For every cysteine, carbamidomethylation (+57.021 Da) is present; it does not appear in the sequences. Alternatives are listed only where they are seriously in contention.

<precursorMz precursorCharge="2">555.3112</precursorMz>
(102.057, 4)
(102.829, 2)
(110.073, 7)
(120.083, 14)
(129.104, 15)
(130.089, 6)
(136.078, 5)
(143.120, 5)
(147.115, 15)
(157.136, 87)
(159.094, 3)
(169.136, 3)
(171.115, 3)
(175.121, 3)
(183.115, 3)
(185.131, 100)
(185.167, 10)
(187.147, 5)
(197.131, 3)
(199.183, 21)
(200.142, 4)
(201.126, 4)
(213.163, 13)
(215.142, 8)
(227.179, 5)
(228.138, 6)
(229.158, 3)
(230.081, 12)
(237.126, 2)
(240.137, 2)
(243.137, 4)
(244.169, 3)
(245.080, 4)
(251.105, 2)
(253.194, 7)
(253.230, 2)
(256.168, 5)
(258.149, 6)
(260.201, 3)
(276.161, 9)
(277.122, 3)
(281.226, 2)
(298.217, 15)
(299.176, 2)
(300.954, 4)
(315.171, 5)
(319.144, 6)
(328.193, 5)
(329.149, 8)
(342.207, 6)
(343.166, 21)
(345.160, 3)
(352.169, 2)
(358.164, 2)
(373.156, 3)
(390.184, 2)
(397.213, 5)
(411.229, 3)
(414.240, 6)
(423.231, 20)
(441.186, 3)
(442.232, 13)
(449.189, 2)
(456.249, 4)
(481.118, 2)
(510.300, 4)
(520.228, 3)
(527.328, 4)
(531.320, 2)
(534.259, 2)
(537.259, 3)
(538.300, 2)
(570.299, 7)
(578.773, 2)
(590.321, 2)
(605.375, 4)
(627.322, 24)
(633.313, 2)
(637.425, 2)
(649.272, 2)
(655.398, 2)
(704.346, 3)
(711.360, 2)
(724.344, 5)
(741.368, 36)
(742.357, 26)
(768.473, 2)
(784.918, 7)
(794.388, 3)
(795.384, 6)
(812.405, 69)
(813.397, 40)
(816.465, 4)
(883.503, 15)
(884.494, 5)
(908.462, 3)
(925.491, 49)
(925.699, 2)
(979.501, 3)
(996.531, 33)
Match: IAIANGFFEK [secure]
Modifications: none
Calculated mass: 1108.5917 Da
Mass error: +14.5 ppm
Backbone bonds with an ion: 9 of 9
From protein: Cytochrome O ubiquinol oxidase (BTBSAS_260008, A0A1D2KYQ8)
Observed mass: 1108.608 Da
Order not shown by the fragments: none
Fragment ions: b2 at 185.13; a2 at 157.14; y7 at 812.41; y8 at 925.49; y6 at 741.37; y9 at 996.53; y5 at 627.32; y3 at 423.23; b3 at 298.22; y1-H2O at 129.10; y1 at 147.12; Imm-F at 120.08; y2 at 276.16; y4 at 570.30; y7-NH3 at 795.38; internal-NGF at 319.14; y2-H2O at 258.15; y1-NH3 at 130.09; y6-NH3 at 724.34; internal-AIA at 256.17; Imm-E at 102.06; internal-FE at 277.12; y8-NH3 at 908.46; y9-NH3 at 979.50; y7-H2O at 794.39; internal-GFF at 352.17; internal-ANGF at 390.18; internal-IAN at 299.18

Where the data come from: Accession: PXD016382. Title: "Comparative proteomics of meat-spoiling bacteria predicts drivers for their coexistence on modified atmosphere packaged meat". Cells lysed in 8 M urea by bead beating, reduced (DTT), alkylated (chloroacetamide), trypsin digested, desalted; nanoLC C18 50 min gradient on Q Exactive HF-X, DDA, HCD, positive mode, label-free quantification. Conditions of this sample: material: bacterial cells; medium: meat simulation medium; time: exponential growth phase. The protein sample was treated with trypsin for digestion. Acquisition: HCD on Q Exactive HF-X.